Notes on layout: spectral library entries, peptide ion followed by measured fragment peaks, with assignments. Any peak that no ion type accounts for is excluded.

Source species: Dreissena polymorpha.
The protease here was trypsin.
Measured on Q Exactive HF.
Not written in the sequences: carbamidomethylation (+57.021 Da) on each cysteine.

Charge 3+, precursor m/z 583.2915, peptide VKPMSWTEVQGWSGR
158.092 13 y(1)-NH3
159.091 29 imm W
175.119 23 y(1)
228.170 12 b(2)
232.140 12 y(2)
316.130 12 int(PMS)
319.173 28 y(3)
336.664 19 y(6)-H2O²⁺
505.254 23 y(4)
562.273 100 y(5)
673.305 35 y(6)-NH3
690.332 61 y(6)
789.403 23 y(7)
959.467 20 b(8)
Estimated probability: 0.99